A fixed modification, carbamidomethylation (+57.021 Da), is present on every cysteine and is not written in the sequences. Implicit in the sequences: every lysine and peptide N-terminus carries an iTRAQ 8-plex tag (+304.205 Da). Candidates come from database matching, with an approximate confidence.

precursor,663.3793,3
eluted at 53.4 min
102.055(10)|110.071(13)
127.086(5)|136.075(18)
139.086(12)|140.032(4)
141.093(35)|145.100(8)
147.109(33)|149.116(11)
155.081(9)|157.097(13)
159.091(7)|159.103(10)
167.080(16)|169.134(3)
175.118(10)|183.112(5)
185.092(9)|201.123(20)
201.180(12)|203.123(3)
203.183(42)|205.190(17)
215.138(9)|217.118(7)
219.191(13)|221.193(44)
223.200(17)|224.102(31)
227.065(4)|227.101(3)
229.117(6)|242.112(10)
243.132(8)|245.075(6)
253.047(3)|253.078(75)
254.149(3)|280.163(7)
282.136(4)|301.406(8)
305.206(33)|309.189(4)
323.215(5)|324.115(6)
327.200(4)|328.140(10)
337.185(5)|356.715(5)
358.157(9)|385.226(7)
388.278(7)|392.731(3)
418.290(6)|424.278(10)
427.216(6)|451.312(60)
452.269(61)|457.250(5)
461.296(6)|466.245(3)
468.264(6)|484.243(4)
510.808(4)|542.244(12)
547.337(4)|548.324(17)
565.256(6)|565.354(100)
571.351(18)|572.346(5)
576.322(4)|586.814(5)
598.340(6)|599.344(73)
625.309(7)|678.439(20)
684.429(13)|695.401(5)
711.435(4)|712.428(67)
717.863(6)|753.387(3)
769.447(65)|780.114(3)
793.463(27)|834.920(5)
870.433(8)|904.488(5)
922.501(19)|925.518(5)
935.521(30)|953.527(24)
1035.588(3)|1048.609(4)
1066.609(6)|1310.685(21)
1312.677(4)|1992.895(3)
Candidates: {"FFLGPSLEDINK": "high"}
Theoretical neutral mass: 1987.1240 Da; Mass error: -4.0 ppm; Share of listed intensity explained: 56%; Peptide ends: one end was not made by the enzyme; Order not fixed by the main ion series: P5-S6
Interpreted peaks:
imm(E)	102.055
GP-CO internal	127.086
GP internal	155.081
PS-CO internal	157.097
PS-H2O internal	167.080
SL-H2O internal	183.112
PS internal	185.092
SL internal	201.123
LE-CO internal	215.138
GPS-H2O internal	224.102
ED-H2O internal	227.065
DI internal	229.117
GPS internal	242.112
LE internal	243.132
ED internal	245.075
LED internal	358.157
a1	424.278
PSLE internal	427.216
y1	451.312
b1	452.269
y2-NH3	548.324
y2	565.354
a2	571.351
b2	599.344
y3	678.439
a3	684.429
b3	712.428
b4	769.447
y4	793.463
y5-H2O	904.488
y5	922.501
b6-H2O	935.521
b6	953.527
y6	1035.588
b7-H2O	1048.609
b7	1066.609
b9	1310.685

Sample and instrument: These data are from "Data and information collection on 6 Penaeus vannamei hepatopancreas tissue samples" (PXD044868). The sample material stems from Penaeus vannamei. Sample details: material: hepatopancreas; treatment: white spot syndrome virus infection; time: 12 h post infection. The protein sample was treated with trypsin for digestion. Spectrometer: Q Exactive HF.